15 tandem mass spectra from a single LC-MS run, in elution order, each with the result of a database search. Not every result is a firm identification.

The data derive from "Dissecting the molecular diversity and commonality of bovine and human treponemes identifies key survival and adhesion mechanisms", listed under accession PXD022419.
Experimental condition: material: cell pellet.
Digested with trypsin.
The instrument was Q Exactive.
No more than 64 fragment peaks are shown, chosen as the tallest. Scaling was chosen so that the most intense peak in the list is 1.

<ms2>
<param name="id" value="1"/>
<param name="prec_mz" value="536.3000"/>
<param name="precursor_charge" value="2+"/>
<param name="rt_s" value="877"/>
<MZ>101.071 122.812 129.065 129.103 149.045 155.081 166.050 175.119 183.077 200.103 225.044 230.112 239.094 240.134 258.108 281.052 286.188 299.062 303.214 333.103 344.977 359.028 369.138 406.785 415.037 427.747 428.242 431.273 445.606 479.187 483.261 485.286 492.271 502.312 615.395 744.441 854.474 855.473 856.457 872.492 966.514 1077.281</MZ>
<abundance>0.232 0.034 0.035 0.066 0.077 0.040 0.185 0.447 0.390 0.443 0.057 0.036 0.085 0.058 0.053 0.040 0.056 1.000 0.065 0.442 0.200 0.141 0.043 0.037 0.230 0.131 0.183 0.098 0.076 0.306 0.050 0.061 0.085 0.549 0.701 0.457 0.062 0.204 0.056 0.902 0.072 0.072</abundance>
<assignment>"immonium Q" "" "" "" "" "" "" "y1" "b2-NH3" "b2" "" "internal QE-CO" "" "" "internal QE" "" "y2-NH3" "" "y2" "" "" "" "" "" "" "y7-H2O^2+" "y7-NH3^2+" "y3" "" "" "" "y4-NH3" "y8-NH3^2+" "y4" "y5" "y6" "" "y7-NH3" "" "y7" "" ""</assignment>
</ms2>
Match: AQQELAQKR
Assignment confidence: 0.99
Observed mass: 1070.585 Da

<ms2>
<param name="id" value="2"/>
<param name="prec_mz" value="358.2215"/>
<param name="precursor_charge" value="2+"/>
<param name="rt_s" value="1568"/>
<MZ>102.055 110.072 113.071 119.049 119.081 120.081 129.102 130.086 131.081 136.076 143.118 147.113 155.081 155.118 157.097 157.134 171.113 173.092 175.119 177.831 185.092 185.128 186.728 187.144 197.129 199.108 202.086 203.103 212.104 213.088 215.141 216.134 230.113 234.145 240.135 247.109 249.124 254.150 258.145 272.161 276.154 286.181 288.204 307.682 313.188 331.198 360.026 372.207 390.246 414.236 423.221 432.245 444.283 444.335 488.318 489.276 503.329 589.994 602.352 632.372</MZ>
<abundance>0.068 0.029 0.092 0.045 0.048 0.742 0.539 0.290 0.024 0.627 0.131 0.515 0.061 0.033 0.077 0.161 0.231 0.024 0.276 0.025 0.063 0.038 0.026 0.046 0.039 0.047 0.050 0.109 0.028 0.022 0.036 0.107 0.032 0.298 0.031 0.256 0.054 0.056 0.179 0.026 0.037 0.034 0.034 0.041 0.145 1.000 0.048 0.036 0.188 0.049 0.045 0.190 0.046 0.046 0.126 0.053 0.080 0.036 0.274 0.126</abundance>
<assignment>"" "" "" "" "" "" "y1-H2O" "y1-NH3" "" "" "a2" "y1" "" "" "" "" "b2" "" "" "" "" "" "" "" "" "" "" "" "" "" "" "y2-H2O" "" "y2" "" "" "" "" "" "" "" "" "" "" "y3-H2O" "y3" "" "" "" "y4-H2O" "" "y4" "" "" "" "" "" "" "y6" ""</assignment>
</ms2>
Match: LGITPSK
Assignment confidence: 0.99
From protein: Glycosyltransferase family 4 protein (FUT82_06625, A0A0B7GQV9) | Observed mass: 714.428 Da
Likely interfering peptide: GTLATEISKR, charge 3, m/z 359.21; its peaks: y1 at 175.119; b3 at 272.161; y3 at 390.246; y4 at 503.329; y5 at 632.372

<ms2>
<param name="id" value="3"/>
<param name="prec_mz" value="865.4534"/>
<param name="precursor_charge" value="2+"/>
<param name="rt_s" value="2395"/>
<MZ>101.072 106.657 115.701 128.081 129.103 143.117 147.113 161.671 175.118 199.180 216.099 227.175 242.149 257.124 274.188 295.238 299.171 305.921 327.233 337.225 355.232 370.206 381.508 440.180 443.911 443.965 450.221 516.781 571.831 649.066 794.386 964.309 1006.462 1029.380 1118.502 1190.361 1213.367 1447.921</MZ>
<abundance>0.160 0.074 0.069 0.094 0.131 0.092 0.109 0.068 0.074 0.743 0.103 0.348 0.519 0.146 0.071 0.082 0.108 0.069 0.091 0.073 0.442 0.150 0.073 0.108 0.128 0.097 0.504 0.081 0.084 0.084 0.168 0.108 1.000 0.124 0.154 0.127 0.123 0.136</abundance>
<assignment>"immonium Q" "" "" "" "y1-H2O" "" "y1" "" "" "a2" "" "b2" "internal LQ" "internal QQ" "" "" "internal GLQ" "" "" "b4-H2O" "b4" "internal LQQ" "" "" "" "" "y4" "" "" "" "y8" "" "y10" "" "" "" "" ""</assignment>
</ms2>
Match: IIAGLQQPDSGTVSSEK
Assignment confidence: 0.90
Observed mass: 1728.892 Da

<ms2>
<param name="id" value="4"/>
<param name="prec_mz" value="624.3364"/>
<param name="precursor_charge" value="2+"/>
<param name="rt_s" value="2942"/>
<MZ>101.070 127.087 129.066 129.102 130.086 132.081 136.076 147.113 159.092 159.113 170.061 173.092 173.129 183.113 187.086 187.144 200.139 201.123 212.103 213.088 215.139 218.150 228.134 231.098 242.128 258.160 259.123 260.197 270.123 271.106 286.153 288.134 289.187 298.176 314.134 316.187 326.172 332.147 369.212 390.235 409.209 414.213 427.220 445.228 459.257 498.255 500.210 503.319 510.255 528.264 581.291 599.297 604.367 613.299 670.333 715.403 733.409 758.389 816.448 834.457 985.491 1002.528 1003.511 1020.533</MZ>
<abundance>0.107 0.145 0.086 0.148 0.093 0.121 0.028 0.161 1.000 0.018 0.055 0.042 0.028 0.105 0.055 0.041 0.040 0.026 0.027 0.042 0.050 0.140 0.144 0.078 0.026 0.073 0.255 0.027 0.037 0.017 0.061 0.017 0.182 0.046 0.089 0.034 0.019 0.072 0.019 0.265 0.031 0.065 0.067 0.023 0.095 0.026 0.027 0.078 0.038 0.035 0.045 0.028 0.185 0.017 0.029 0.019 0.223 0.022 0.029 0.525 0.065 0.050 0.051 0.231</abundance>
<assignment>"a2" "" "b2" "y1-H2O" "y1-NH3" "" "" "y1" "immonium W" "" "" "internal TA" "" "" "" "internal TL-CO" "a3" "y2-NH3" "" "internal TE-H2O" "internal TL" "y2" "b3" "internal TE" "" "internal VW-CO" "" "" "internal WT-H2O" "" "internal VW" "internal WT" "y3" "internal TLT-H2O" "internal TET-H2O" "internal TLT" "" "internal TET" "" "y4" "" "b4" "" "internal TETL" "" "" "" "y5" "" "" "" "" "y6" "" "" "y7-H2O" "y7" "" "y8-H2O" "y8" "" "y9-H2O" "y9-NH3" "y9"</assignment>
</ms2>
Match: GAVWTETLTAAK
Assignment confidence: 0.99
From protein: Universal stress family protein (FUT82_10575, A0A0B7GYU9) | Observed mass: 1246.658 Da

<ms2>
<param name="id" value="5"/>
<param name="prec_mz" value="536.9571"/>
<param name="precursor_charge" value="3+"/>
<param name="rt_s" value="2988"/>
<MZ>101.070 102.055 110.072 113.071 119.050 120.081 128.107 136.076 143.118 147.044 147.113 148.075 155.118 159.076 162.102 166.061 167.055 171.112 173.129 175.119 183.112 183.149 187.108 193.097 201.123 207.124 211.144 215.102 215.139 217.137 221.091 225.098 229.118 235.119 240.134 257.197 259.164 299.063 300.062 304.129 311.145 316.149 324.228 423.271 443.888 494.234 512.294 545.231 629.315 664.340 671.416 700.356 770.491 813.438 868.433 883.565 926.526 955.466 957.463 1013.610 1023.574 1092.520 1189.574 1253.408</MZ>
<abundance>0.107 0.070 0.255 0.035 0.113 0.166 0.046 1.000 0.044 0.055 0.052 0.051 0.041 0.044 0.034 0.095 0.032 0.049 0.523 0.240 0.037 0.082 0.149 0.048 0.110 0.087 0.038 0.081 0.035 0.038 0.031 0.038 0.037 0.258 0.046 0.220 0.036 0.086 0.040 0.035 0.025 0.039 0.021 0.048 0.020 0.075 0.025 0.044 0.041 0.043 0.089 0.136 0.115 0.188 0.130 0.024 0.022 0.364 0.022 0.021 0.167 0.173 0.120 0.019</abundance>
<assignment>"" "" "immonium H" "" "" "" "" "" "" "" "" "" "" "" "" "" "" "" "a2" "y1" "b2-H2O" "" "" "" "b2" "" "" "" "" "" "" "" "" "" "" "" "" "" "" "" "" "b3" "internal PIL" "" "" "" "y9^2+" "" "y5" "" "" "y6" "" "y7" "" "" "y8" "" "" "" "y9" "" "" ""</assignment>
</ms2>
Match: TVDVGNPILAMHSVR
Assignment confidence: 0.99
From protein: M18 family aminopeptidase (apeB, A0A0B7GVI8) | Observed mass: 1607.849 Da

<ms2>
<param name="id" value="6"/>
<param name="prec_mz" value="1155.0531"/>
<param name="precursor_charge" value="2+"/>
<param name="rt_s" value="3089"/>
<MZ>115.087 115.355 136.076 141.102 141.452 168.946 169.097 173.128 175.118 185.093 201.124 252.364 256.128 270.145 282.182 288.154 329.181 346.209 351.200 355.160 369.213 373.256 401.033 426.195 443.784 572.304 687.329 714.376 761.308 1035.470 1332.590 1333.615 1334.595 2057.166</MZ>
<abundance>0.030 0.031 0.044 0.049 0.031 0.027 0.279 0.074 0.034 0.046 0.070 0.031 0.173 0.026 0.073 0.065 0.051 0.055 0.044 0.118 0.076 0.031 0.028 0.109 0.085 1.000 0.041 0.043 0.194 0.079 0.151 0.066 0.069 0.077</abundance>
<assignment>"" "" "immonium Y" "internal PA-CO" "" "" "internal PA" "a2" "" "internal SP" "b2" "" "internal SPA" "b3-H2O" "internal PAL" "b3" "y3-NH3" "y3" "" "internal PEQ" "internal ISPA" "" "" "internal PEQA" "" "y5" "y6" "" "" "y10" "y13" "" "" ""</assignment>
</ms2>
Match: SISPALSGYTPAEGAGYDPEQAK
Assignment confidence: 0.90
Observed mass: 2308.092 Da

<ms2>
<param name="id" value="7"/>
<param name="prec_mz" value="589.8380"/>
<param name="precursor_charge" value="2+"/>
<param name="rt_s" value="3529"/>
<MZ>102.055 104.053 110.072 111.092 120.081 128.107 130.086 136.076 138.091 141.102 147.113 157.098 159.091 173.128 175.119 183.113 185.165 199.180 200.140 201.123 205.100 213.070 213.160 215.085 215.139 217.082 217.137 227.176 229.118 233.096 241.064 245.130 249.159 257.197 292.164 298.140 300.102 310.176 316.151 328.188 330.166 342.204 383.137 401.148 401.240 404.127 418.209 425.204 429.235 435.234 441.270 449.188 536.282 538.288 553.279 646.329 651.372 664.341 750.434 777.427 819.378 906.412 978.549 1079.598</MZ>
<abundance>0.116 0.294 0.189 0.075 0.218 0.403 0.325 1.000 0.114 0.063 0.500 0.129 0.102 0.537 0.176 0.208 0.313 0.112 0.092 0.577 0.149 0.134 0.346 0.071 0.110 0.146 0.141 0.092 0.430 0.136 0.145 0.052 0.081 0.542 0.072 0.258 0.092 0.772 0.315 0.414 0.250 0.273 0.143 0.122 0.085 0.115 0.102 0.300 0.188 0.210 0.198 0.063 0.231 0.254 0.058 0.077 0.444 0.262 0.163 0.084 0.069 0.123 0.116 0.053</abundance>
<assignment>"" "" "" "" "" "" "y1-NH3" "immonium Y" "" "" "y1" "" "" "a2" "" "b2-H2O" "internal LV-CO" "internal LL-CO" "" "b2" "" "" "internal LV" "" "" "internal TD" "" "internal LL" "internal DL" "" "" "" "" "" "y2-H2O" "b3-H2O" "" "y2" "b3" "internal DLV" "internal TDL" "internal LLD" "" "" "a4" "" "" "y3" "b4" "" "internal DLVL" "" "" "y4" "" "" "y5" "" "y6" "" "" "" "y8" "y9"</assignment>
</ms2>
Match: VTDLVLLDYK
Assignment confidence: 0.99
From protein: Pyruvate formate-lyase-activating enzyme (pflA, A0A0B7GWK3) | Observed mass: 1177.661 Da

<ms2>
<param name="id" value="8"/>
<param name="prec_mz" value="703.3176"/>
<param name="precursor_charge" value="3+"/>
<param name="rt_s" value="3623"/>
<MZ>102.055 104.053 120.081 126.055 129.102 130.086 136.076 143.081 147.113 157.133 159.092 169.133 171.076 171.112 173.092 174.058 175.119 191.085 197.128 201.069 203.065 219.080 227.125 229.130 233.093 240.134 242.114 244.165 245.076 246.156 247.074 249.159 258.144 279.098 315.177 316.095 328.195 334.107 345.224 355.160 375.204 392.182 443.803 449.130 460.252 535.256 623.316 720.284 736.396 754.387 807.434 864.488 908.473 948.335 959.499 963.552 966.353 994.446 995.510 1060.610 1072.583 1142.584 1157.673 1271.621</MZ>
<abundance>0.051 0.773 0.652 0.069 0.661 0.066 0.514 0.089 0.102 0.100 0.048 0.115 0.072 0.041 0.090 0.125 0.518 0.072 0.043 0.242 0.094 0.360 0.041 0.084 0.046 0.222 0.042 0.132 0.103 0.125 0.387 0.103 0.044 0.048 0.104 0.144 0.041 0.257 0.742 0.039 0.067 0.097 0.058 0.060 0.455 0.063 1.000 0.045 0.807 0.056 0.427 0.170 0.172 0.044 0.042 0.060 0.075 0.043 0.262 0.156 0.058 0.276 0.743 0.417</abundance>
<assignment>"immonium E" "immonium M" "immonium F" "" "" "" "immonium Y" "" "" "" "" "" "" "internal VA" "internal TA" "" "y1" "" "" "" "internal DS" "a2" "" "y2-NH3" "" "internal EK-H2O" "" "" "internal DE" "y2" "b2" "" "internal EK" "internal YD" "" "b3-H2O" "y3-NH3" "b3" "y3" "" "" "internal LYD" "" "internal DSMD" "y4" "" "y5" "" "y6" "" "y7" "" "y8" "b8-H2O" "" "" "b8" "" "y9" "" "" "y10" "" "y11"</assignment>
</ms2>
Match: MDSMDEKEFSTALYDVAR
Assignment confidence: 0.99
From protein: Lysine--tRNA ligase (lysS, A0AAE6IV12) | Observed mass: 2106.931 Da

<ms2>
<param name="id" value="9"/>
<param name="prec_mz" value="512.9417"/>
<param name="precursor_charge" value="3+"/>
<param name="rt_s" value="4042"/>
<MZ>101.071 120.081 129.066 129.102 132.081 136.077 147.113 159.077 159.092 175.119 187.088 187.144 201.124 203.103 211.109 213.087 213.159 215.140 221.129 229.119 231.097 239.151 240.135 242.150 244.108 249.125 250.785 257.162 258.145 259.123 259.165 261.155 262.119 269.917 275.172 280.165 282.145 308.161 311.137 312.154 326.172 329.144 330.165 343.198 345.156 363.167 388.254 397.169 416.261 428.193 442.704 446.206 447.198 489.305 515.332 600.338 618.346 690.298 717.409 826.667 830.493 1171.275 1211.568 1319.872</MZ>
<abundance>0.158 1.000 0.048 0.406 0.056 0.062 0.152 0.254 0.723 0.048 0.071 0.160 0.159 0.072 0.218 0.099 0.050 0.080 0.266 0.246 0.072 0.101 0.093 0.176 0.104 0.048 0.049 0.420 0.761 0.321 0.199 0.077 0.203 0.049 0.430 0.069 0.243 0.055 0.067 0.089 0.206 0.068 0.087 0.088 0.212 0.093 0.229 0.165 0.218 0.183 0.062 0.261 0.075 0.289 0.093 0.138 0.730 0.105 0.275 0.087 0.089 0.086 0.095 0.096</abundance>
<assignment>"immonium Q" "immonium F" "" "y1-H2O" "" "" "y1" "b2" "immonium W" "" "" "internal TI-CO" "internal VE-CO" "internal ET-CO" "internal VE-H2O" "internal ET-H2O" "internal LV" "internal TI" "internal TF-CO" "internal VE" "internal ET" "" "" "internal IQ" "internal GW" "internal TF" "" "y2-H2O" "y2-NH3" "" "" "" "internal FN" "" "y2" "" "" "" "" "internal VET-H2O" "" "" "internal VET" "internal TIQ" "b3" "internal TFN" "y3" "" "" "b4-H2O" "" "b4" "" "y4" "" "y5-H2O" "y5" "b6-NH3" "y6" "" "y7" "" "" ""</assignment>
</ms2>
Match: TGWTFNLVETIQK
Assignment confidence: 0.99
Observed mass: 1535.803 Da

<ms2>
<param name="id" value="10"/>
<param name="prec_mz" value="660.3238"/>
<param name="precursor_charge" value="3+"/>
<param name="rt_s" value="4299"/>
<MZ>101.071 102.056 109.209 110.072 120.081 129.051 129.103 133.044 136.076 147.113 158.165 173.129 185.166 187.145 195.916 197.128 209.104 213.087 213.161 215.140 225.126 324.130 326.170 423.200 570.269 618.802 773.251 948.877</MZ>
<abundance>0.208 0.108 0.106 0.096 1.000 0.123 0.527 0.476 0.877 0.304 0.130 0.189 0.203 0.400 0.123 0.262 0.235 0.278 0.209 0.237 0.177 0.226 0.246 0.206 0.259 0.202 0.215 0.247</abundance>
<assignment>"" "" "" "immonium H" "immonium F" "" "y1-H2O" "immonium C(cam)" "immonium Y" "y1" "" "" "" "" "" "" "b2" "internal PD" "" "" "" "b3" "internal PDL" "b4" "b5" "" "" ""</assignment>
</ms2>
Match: AHDVFPAIC(cam)YPDLFWK
Assignment confidence: 0.90
Observed mass: 1977.950 Da

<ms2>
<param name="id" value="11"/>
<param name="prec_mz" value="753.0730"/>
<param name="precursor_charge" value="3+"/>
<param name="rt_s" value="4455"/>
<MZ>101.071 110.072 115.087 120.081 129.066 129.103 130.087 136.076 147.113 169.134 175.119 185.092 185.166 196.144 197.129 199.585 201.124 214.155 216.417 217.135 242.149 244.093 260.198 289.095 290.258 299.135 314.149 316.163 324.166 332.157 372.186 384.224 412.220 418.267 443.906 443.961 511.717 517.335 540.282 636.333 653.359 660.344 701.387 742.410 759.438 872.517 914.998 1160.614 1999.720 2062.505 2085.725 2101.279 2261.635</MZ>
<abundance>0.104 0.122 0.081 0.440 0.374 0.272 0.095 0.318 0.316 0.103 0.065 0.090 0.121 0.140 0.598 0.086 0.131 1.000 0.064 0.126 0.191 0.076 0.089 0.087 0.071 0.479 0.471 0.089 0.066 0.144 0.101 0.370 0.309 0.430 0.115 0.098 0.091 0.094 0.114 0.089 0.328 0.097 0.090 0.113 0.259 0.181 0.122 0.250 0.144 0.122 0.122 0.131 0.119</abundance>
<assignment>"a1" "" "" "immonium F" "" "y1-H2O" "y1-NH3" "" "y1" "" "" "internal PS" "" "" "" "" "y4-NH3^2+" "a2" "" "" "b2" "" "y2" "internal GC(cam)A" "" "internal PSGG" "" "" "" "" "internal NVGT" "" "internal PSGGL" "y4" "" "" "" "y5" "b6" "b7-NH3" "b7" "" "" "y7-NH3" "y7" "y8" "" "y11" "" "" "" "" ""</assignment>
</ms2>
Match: QIPSGGLPFSIGC(cam)AIQNVGTLK
Assignment confidence: 0.90
From protein: Ion-translocating oxidoreductase complex subunit C (rnfC, A0A0B7GX01) | Observed mass: 2256.197 Da

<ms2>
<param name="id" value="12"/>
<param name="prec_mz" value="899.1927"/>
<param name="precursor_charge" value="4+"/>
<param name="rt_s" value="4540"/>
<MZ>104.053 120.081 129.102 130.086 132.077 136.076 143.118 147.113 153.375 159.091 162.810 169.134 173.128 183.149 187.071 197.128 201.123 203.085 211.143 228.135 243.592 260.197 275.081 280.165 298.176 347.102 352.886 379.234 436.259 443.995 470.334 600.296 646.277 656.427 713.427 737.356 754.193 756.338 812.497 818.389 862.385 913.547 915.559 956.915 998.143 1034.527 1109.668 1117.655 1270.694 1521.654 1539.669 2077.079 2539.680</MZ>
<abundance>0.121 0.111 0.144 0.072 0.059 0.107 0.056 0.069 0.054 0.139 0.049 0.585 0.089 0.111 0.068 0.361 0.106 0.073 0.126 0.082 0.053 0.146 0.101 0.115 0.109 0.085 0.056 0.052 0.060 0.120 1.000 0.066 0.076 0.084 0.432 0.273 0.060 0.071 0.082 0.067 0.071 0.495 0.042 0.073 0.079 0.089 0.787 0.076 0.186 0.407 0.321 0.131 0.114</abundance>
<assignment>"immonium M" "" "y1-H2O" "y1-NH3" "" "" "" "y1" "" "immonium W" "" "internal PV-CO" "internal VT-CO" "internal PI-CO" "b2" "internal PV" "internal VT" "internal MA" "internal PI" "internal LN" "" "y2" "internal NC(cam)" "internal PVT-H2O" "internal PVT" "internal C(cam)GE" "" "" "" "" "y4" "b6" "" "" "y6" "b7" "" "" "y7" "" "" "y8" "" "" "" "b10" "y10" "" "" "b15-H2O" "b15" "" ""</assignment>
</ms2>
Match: ADDGKLHPVTGDMDSIMAGLNC(cam)GEPVTVGWPILK
Assignment confidence: 0.90
From protein: Diaminopropionate ammonia-lyase (ygeX, A0A0B7GRS5) | Observed mass: 3592.742 Da

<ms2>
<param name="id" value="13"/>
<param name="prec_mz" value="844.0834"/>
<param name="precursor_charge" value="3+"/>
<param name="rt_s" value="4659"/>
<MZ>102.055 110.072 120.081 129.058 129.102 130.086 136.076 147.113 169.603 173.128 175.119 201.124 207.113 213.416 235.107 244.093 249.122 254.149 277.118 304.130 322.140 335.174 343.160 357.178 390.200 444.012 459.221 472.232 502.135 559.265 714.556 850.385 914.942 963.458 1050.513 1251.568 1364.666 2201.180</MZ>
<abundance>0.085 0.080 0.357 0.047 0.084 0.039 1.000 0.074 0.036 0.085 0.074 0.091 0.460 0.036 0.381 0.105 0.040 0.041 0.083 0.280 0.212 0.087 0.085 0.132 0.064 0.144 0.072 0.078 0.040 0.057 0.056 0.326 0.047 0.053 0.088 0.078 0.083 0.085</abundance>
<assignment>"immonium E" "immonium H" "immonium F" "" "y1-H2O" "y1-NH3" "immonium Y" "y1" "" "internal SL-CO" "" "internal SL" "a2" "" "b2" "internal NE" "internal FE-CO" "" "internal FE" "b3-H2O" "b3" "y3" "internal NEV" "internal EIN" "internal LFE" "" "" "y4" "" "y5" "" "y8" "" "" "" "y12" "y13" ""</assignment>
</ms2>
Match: YASLFEINEVLNSSIGSFSHGMK
Assignment confidence: 0.99
From protein: ABC transporter ATP-binding protein (FUT82_04370, A0AAE6IS17) | Observed mass: 2529.228 Da

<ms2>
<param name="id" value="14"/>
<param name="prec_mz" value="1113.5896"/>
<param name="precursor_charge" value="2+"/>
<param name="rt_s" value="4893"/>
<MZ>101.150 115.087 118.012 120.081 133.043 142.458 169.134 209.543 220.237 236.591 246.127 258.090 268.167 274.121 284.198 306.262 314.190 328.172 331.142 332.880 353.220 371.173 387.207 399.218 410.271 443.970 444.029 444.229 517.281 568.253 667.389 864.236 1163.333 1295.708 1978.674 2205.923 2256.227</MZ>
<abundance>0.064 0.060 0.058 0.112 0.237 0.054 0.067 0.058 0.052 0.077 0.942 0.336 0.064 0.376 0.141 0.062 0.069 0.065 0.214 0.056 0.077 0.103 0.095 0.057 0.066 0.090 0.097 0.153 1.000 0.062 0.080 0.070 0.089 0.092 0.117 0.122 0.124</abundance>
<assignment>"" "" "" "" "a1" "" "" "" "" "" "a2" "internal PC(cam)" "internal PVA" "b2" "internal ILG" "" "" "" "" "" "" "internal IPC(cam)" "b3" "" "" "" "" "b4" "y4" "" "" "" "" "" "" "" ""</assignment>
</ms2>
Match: C(cam)ILGLVC(cam)DPVAGLVEIPC(cam)IK
Assignment confidence: 0.60
Competing matches: another sequence or form - 0.40
Observed mass: 2225.165 Da

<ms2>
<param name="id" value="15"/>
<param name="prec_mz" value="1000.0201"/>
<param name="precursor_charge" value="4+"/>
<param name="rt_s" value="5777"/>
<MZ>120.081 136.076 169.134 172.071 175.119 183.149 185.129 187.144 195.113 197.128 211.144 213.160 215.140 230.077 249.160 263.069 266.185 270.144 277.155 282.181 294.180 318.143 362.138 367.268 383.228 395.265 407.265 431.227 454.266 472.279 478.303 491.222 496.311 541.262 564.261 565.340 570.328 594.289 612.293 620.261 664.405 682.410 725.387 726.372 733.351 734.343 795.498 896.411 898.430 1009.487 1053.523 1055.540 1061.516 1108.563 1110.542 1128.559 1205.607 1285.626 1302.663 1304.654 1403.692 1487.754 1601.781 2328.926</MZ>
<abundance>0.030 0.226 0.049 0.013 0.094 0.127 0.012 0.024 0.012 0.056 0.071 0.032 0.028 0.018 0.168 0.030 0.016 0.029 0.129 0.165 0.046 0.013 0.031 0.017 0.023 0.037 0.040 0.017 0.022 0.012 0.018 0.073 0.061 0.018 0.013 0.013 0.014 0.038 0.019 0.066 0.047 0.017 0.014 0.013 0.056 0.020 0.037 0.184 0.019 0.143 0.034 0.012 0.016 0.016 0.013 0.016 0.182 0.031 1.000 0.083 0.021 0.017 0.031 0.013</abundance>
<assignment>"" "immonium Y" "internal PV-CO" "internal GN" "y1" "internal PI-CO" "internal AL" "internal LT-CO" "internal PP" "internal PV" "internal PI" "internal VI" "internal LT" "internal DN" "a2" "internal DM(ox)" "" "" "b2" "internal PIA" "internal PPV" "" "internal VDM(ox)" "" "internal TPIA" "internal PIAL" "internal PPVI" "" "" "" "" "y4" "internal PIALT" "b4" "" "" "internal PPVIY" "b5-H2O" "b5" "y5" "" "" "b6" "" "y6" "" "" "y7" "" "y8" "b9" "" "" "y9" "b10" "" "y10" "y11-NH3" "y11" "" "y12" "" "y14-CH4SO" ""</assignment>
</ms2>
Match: LYYTALDNVGNLTPIALTSVIVDM(ox)TPPVIYLENSDR
Assignment confidence: 0.90
From protein: Ig-like domain-containing protein (TPHV1_120073, A0A0B7GQT3) | Observed mass: 3996.051 Da